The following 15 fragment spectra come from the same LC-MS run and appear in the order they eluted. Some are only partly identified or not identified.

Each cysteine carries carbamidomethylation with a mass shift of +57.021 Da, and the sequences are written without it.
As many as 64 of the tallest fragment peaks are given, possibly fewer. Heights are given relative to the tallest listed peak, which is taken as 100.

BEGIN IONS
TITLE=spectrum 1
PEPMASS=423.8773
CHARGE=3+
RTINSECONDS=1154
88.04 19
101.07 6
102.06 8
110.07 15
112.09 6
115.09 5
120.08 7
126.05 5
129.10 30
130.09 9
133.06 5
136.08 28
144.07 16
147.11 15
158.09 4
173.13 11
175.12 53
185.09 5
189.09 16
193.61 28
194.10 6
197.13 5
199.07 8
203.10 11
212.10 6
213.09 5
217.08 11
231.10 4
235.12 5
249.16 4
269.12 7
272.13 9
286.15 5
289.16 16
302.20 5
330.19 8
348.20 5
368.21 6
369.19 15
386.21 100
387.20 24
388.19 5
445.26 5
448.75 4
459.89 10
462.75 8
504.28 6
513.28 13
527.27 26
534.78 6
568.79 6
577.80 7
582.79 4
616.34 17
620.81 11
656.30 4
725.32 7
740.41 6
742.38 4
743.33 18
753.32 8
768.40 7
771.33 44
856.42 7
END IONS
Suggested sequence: DTERPS(fo)GIPNR
Confidence: 80%
Annotated peaks: 175.12 y1 | 289.16 y2 | 386.21 y3 | 193.61 y3^2+ | 768.40 y7 | 462.75 y8^2+ | 527.27 y9^2+ | 577.80 y10^2+ | 217.08 b2 | 771.33 b7 | 158.09 y1-NH3 | 272.13 y2-NH3 | 368.21 y3-H2O | 369.19 y3-NH3 | 568.79 y10-H2O^2+ | 199.07 b2-H2O | 753.32 b7-H2O | 88.04 a1 | 189.09 a2 | 743.33 a7 | 185.09 internal PS(fo)-CO | 203.10 internal TE-CO | 212.10 internal PN | 213.09 internal PS(fo) | 231.10 internal TE | 286.15 internal ER | 387.20 internal TER | 102.06 imm E | 112.09 imm R-NH3

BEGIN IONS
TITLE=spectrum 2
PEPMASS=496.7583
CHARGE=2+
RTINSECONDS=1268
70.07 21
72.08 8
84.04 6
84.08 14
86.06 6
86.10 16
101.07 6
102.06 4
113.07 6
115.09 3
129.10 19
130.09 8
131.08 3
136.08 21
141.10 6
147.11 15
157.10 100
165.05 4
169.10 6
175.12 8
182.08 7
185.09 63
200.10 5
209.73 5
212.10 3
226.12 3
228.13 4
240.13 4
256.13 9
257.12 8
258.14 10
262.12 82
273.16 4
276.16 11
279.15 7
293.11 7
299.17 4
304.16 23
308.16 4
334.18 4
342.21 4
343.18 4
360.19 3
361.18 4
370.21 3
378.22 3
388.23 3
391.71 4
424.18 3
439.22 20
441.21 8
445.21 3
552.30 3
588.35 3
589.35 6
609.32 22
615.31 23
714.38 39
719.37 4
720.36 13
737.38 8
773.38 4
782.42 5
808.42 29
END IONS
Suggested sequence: (+26)-SAAQGLYEK
Confidence: 80%
Annotated peaks: 147.11 y1 | 276.16 y2 | 439.22 y3 | 552.30 y4 | 609.32 y5 | 737.38 y6 | 808.42 y7 | 185.09 b2 | 256.13 b3 | 441.21 b5 | 129.10 y1-H2O | 130.09 y1-NH3 | 258.14 y2-H2O | 719.37 y6-H2O | 720.36 y6-NH3 | 360.19 y6-H2O^2+ | 424.18 b5-NH3 | 86.06 a1 | 157.10 a2 | 228.13 a3 | 200.10 internal AQ | 257.12 internal AQG | 293.11 internal YE | 299.17 internal QGL | 334.18 internal GLY | 370.21 internal AQGL | 84.04 imm E-H2O | 84.08 imm K-NH3 | 86.10 imm L/I | 101.07 imm Q | 102.06 imm E | 136.08 imm Y

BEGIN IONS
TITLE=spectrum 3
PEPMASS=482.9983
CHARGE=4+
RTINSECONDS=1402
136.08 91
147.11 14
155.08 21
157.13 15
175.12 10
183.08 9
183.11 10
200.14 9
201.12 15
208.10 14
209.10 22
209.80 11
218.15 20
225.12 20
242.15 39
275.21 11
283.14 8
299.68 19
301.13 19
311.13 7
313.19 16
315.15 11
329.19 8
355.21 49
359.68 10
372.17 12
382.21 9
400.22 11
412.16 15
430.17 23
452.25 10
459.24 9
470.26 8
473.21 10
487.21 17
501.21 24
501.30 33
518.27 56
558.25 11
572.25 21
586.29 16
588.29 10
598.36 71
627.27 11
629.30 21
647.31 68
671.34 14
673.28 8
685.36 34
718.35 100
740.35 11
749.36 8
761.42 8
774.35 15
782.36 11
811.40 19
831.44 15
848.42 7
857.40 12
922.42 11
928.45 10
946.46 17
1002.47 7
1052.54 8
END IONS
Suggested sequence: LQALKEDGGAS(fo)LAEYHAK
Confidence: 90%
Mods: formylation on S11
Formula: C84H133N23O29
Error: +0.1 ppm
Bond coverage: 10 of 17
Protein: Apolipoprotein A-I (APOA1, A0A452S0P0)
Residues whose order the peaks leave open: L1-Q2, L4-A10
Annotated peaks: 147.11 y1 | 218.15 y2 | 355.21 y3 | 518.27 y4 | 647.31 y5 | 718.35 y6 | 359.68 y6^2+ | 831.44 y7 | 946.46 y8 | 242.15 b2 | 313.19 b3 | 200.14 y2-H2O | 201.12 y2-NH3 | 629.30 y5-H2O | 315.15 y5-H2O^2+ | 928.45 y8-H2O | 225.12 b2-NH3 | 209.10 internal HA | 301.13 internal YH | 372.17 internal YHA | 430.17 internal EYH | 501.21 internal AEYH | 136.08 imm Y

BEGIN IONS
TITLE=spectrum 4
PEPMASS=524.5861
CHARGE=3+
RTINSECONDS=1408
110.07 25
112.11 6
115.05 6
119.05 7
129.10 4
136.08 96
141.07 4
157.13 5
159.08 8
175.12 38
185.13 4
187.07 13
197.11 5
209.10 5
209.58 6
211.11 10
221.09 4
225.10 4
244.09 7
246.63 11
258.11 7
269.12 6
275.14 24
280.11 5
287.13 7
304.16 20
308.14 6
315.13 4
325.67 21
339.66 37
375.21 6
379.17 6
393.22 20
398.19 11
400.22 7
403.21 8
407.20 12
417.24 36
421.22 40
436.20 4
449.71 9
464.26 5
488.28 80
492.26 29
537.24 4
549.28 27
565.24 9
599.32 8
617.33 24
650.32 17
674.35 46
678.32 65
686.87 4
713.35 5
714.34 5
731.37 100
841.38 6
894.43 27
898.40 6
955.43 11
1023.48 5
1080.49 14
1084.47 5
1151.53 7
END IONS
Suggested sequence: (+26)-IGSHAGEYGGEALER
Confidence: 85%
Mods: an acetaldehyde adduct on the N-terminus
Error: -0.7 ppm
Bond coverage: 11 of 14
Protein: Hemoglobin subunit alpha (HBA, P68235)
Residues whose order the peaks leave open: I1-H4
Annotated peaks: 175.12 y1 | 304.16 y2 | 417.24 y3 | 488.28 y4 | 617.33 y5 | 674.35 y6 | 731.37 y7 | 894.43 y8 | 1023.48 y9 | 1080.49 y10 | 1151.53 y11 | 421.22 b4 | 211.11 b4^2+ | 492.26 b5 | 246.63 b5^2+ | 549.28 b6 | 275.14 b6^2+ | 678.32 b7 | 339.66 b7^2+ | 841.38 b8 | 898.40 b9 | 449.71 b9^2+ | 955.43 b10 | 1084.47 b11 | 287.13 y2-NH3 | 400.22 y3-NH3 | 599.32 y5-H2O | 713.35 y7-H2O | 714.34 y7-NH3 | 403.21 b4-H2O | 112.11 a1 | 393.22 a4 | 464.26 a5 | 650.32 a7 | 115.05 internal GG | 157.13 internal AL-CO | 159.08 internal GE-CO | 185.13 internal AL | 187.07 internal GE | 209.10 internal HA | 221.09 internal YG | 225.10 internal SH | 244.09 internal GGE | 258.11 internal AGE | 315.13 internal GGEA | 110.07 imm H | 136.08 imm Y

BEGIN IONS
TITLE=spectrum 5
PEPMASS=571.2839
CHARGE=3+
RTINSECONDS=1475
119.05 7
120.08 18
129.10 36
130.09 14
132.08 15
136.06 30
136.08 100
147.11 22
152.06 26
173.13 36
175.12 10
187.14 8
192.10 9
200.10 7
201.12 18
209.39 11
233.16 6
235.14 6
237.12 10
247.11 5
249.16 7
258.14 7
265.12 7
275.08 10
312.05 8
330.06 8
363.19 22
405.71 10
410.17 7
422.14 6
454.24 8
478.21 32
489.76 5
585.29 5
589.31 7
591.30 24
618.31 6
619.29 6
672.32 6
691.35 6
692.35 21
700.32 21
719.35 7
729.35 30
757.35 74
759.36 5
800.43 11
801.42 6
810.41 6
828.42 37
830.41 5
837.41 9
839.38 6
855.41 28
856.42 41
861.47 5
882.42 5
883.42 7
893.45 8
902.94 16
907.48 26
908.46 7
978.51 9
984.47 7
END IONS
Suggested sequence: NCFLAQAPNHAVVS(fo)R
Confidence: 35%
Annotated peaks: 175.12 y1 | 810.41 y7 | 405.71 y7^2+ | 907.48 y8 | 454.24 y8^2+ | 978.51 y9 | 489.76 y9^2+ | 589.31 y11^2+ | 275.08 b2 | 422.14 b3 | 856.42 prec^2+ | 120.08 imm F

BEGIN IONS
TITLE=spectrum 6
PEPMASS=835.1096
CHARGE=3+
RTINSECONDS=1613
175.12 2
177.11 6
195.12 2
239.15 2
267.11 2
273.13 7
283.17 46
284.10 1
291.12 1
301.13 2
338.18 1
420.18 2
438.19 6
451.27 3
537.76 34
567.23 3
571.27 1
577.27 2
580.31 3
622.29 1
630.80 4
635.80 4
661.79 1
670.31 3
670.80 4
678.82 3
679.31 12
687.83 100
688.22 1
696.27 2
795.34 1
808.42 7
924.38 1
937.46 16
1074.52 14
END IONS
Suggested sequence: no confident match

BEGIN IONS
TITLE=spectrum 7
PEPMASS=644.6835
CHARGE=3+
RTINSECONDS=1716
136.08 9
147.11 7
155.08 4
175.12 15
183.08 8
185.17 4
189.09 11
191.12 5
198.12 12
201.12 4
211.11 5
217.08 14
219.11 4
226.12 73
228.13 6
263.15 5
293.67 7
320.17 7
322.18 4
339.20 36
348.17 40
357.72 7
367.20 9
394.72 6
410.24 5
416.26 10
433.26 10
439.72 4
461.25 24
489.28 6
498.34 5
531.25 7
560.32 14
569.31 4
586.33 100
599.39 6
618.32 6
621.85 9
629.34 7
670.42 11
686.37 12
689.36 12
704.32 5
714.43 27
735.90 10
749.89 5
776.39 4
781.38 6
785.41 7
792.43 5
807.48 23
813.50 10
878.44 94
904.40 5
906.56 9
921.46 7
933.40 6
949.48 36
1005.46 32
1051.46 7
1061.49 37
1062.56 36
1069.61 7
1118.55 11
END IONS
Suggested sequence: LMRVTLVIDVNQCLEK via the M+1 peak
Confidence: 25%
Annotated peaks: 147.11 y1 | 1005.46 y8 | 1118.55 y9 | 714.43 b6 | 357.72 b6^2+ | 813.50 b7

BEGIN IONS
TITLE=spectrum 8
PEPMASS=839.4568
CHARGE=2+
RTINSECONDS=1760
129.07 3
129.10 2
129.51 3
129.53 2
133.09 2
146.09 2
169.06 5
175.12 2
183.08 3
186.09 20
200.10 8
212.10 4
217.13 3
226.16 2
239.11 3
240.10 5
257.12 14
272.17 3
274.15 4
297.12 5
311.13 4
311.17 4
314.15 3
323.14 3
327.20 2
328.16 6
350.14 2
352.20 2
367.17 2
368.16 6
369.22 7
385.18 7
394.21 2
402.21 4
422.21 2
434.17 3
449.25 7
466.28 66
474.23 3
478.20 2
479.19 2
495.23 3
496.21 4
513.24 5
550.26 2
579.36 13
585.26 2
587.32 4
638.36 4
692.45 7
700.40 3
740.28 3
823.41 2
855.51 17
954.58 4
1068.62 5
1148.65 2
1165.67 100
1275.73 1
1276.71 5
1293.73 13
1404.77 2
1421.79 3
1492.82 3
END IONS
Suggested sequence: no reliable match

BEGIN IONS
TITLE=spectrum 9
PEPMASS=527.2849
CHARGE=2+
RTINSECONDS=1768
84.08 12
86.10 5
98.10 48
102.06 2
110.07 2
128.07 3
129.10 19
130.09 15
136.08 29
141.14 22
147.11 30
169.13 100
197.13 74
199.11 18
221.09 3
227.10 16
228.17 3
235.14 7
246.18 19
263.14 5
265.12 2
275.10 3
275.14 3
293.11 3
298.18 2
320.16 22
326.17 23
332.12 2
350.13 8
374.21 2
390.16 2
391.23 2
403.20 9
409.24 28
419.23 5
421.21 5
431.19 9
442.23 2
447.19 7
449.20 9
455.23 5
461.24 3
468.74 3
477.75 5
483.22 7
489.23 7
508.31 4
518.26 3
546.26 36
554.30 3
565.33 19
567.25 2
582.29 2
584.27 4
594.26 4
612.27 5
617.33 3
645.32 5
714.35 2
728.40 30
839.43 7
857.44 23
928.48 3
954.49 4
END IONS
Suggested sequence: (+26)-VAEYGVYVK
Confidence: 80%
Annotated peaks: 147.11 y1 | 246.18 y2 | 409.24 y3 | 508.31 y4 | 565.33 y5 | 728.40 y6 | 857.44 y7 | 928.48 y8 | 197.13 b2 | 326.17 b3 | 489.23 b4 | 546.26 b5 | 645.32 b6 | 129.10 y1-H2O | 130.09 y1-NH3 | 228.17 y2-H2O | 391.23 y3-H2O | 839.43 y7-H2O | 98.10 a1 | 169.13 a2 | 298.18 a3 | 461.24 a4 | 518.26 a5 | 617.33 a6 | 221.09 internal YG | 235.14 internal VY-CO | 263.14 internal VY | 265.12 internal EY-CO | 275.10 internal EY-H2O | 293.11 internal EY | 320.16 internal YGV | 332.12 internal EYG-H2O | 350.13 internal EYG | 419.23 internal GVYV | 449.20 internal EYGV | 483.22 internal YGVY | 84.08 imm K-NH3 | 102.06 imm E | 136.08 imm Y

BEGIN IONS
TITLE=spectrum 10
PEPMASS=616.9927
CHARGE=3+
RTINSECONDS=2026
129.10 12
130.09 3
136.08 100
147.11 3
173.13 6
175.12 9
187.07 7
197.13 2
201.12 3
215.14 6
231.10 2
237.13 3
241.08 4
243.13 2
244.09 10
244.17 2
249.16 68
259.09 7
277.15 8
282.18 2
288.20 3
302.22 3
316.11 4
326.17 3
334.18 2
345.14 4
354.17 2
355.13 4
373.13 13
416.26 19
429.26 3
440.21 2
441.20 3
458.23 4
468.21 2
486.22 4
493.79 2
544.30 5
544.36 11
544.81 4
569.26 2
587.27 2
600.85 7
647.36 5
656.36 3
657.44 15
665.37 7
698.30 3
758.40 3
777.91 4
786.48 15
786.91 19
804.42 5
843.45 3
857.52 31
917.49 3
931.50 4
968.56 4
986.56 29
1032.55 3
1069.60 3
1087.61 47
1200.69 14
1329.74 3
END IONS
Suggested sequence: (fo)-TLEYNILKNESLQQK
Confidence: 20%
Alternative assignments: T(fo)LEYNILKNESLQQK - 5%
Too few site-determining ions to place the modification firmly.
Annotated peaks, taking the likeliest candidate: 147.11 y1 | 1087.61 y9 | 1200.69 y10 | 600.85 y10^2+ | 243.13 b2 | 129.10 y1-H2O | 130.09 y1-NH3 | 1069.60 y9-H2O | 354.17 b3-H2O | 215.14 a2 | 458.23 internal ESLQ | 136.08 imm Y

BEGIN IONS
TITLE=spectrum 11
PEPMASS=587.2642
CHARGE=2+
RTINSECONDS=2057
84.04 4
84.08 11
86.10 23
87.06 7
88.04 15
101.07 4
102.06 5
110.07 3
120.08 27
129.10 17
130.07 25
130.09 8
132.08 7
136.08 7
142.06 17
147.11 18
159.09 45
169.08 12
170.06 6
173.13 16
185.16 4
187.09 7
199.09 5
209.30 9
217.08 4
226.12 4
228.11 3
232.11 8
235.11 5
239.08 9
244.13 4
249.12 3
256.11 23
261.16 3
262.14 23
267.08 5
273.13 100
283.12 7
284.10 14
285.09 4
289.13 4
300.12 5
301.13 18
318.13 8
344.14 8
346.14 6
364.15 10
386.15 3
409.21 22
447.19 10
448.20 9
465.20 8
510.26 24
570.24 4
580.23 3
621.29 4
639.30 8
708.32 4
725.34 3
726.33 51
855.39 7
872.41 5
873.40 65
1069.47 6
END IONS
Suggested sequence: NWFSETFN(deam)K
Confidence: 98%
Mods: deamidation on N8
Formula: C55H72N12O17
Error: +0.0 ppm
Bond coverage: 7 of 8
Residues whose order the peaks leave open: N1-W2
Annotated peaks: 147.11 y1 | 262.14 y2 | 409.21 y3 | 510.26 y4 | 639.30 y5 | 726.33 y6 | 873.40 y7 | 301.13 b2 | 448.20 b3 | 129.10 y1-H2O | 130.09 y1-NH3 | 244.13 y2-H2O | 621.29 y5-H2O | 708.32 y6-H2O | 855.39 y7-H2O | 283.12 b2-H2O | 284.10 b2-NH3 | 87.06 a1 | 273.13 a2 | 217.08 internal SE | 235.11 internal FS | 249.12 internal TF | 300.12 internal SET-H2O | 318.13 internal SET | 346.14 internal FSE-H2O | 364.15 internal FSE | 465.20 internal FSET | 84.04 imm E-H2O | 84.08 imm K-NH3 | 102.06 imm E | 120.08 imm F | 159.09 imm W

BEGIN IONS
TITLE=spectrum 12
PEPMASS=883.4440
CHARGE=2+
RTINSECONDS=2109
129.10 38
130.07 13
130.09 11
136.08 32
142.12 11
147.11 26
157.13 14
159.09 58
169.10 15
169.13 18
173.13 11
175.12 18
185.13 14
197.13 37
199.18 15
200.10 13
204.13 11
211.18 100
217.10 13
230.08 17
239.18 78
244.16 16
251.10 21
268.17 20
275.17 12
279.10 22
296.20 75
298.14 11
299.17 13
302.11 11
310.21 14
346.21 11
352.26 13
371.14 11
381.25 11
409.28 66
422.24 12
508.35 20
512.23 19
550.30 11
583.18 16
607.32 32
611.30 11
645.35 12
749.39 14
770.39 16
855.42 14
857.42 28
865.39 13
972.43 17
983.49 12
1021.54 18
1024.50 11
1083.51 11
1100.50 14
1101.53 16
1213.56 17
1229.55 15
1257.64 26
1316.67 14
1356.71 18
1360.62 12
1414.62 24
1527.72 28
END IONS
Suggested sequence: (+26)-IVLGQEQDSYGGAFQK
Confidence: 85%
Mods: an acetaldehyde adduct on the N-terminus
Error: +2.9 ppm
Bond coverage: 13 of 15
Residues whose order the peaks leave open: I1-V2, G12-A13
Annotated peaks: 147.11 y1 | 275.17 y2 | 422.24 y3 | 550.30 y5 | 607.32 y6 | 770.39 y7 | 857.42 y8 | 972.43 y9 | 1100.50 y10 | 1229.55 y11 | 1414.62 y13 | 1527.72 y14 | 239.18 b2 | 352.26 b3 | 409.28 b4 | 129.10 y1-H2O | 130.09 y1-NH3 | 211.18 a2 | 299.17 internal LGQ | 136.08 imm Y

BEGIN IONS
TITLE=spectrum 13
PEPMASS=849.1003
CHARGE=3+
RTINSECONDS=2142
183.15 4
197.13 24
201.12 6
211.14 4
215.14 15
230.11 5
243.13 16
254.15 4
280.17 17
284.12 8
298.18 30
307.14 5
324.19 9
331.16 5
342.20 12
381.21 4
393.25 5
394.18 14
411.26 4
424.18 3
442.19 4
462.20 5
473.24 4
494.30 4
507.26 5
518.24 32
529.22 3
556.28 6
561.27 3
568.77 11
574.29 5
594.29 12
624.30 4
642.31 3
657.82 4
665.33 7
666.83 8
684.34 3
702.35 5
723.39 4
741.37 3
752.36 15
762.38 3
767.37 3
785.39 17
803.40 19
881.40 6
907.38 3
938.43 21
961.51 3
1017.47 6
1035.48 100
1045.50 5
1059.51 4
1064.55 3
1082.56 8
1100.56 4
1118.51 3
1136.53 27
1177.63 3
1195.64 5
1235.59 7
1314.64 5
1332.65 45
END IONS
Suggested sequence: EIVMTQTPLSLPVTSGEPASISCK
Confidence: 75%
Annotated peaks: 307.14 y2 | 394.18 y3 | 507.26 y4 | 594.29 y5 | 665.33 y6 | 762.38 y7 | 1035.48 y10 | 518.24 y10^2+ | 1136.53 y11 | 568.77 y11^2+ | 1235.59 y12 | 1332.65 y13 | 666.83 y13^2+ | 243.13 b2 | 342.20 b3 | 473.24 b4 | 574.29 b5 | 702.35 b6 | 803.40 b7 | 1100.56 b10 | 1017.47 y10-H2O | 1118.51 y11-H2O | 1314.64 y13-H2O | 657.82 y13-H2O^2+ | 324.19 b3-H2O | 556.28 b5-H2O | 684.34 b6-H2O | 785.39 b7-H2O | 1082.56 b10-H2O | 1195.64 b11-H2O | 215.14 a2 | 183.15 internal PL-CO | 197.13 internal PV | 201.12 internal LS | 211.14 internal PL | 230.11 internal TQ | 280.17 internal PLS-H2O | 284.12 internal GEP | 298.18 internal PLS | 331.16 internal TQT | 411.26 internal PLSL | 462.20 internal MTQT

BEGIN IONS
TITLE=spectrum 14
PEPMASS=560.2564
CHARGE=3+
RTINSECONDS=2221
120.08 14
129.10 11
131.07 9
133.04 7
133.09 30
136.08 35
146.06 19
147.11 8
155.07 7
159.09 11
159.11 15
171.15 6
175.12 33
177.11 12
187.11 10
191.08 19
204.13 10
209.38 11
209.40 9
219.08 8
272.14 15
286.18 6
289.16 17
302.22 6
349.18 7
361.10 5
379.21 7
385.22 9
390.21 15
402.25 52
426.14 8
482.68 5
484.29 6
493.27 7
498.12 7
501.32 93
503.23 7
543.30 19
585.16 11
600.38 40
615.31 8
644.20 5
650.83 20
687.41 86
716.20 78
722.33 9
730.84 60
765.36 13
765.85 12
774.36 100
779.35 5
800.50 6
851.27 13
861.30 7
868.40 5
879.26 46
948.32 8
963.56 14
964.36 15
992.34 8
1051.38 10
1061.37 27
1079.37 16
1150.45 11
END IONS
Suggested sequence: MSCAEDYLSVVLNR with a sodium ion in place of a proton (+21.982 Da); the site is not settled
Confidence: 90%
Annotated peaks: 175.12 y1 | 289.16 y2 | 402.25 y3 | 501.32 y4 | 600.38 y5 | 687.41 y6 | 800.50 y7 | 963.56 y8 | 615.31 y10^2+ | 650.83 y11^2+ | 730.84 y12^2+ | 774.36 y13^2+ | 219.08 b2 | 716.20 b6 | 879.26 b7 | 992.34 b8 | 1079.37 b9 | 272.14 y2-NH3 | 385.22 y3-NH3 | 484.29 y4-NH3 | 722.33 y12-NH3^2+ | 765.36 y13-H2O^2+ | 765.85 y13-NH3^2+ | 361.10 b3-H2O | 1061.37 b9-H2O | 191.08 a2 | 851.27 a7 | 964.36 a8 | 1051.38 a9 | 159.11 internal SV-CO | 187.11 internal SV | 286.18 internal SVV | 498.12 internal CAED(na) | 133.04 imm C(cam) | 136.08 imm Y

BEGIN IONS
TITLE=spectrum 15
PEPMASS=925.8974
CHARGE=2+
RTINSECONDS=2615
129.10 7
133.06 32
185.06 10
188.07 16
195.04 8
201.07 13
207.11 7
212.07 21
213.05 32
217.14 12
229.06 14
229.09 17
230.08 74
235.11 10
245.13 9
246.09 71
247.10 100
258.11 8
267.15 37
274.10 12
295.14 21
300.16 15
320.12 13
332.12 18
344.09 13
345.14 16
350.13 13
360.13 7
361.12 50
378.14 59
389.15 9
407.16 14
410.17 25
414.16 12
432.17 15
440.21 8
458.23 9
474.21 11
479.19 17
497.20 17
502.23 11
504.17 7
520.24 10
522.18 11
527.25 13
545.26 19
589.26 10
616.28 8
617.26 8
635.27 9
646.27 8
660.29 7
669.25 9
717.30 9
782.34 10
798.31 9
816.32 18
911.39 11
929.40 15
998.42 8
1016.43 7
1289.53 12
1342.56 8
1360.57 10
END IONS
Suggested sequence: FFDSFGDLSSADAIMNN
Confidence: 99%
Mods: none
Formula: C81H115N19O29S
Error: -1.4 ppm
Bond coverage: 11 of 16
Residues whose order the peaks leave open: F5-D7, S10-D12
Annotated peaks: 133.06 y1 | 247.10 y2 | 378.14 y3 | 295.14 b2 | 410.17 b3 | 497.20 b4 | 816.32 b7 | 929.40 b8 | 1016.43 b9 | 1289.53 b12 | 1360.57 b13 | 229.09 y2-H2O | 230.08 y2-NH3 | 361.12 y3-NH3 | 479.19 b4-H2O | 798.31 b7-H2O | 911.39 b8-H2O | 998.42 b9-H2O | 1342.56 b13-H2O | 267.15 a2 | 207.11 internal SF-CO | 217.14 internal IM-CO | 235.11 internal SF | 245.13 internal IM | 246.09 internal MN | 258.11 internal ADA | 274.10 internal SAD | 300.16 internal DAI | 320.12 internal FGD | 332.12 internal FDS-H2O | 345.14 internal SADA | 350.13 internal FDS | 407.16 internal DSFG

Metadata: Origin (species): Ursus arctos arctos. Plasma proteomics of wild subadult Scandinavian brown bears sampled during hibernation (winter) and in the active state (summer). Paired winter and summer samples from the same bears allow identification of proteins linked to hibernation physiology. Experimental condition: material: blood plasma (EDTA); extract: 50K MWCO filter permeate. The digest was prepared with trypsin. Run on Q Exactive HF, fragmented with HCD.